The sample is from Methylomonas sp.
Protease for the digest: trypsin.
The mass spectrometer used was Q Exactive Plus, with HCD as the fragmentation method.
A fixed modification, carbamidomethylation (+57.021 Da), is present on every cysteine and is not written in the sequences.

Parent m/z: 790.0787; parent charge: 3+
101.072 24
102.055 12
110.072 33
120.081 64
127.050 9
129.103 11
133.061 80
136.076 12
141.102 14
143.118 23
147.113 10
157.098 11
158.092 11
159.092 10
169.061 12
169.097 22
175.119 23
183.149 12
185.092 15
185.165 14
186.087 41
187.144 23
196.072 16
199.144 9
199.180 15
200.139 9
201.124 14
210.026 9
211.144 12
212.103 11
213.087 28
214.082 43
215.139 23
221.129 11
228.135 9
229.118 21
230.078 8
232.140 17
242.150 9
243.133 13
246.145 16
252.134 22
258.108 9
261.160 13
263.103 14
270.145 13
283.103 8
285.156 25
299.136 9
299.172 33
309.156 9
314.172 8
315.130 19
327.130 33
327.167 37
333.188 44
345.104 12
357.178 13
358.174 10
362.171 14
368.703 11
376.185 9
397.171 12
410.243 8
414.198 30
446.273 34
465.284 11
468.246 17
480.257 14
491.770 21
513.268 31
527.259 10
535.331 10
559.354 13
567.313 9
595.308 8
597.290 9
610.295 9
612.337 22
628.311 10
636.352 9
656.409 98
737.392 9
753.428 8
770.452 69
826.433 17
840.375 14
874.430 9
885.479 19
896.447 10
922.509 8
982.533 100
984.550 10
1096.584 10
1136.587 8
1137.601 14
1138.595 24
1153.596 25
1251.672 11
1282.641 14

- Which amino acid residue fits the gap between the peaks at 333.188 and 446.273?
  The separation is 113.085, consistent with leucine or isoleucine (L/I) at residue mass 113.084.

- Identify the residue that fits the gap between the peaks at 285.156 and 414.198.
  The residue mass of glutamate (E) is 129.043, which matches the gap of 129.042.

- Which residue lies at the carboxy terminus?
  Arginine (R).

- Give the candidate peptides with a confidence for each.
  VGQEVVVDFLEGNPDNPIITGR [99%]

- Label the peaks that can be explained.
  - 175.12: y1
- 232.14: y2
- 333.19: y3
- 446.27: y4
- 559.35: y5
- 656.41: y6
- 770.45: y7
- 885.48: y8
- 982.53: y9
- 491.77: y9++
- 1096.58: y10
- 1153.60: y11
- 1282.64: y12
- 157.10: b2
- 285.16: b3
- 414.20: b4
- 513.27: b5
- 612.34: b6
- 826.43: b8
- 158.09: y1-NH3
- 753.43: y7-NH3
- 397.17: b4-NH3
- 595.31: b6-NH3
- 129.10: a2
- 314.17: internal VVD
- 315.13: internal GQE
- 327.13: internal NPD
- 357.18: internal QEV
- 362.17: internal VDF
- 376.19: internal DFL
- 101.07: Imm-Q
- 102.06: Imm-E
- 120.08: Imm-F

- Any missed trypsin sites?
  Zero missed sites.

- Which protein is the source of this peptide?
  Type VI secretion protein ImpA (A1356_18415, A0AA91I3T9, Methylomonas koyamae), residues 439 to 460 (not unique: other genes encoding it, 1).

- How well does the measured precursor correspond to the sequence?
  m/z calculated: 790.0763. Resulting error: +3.1 ppm.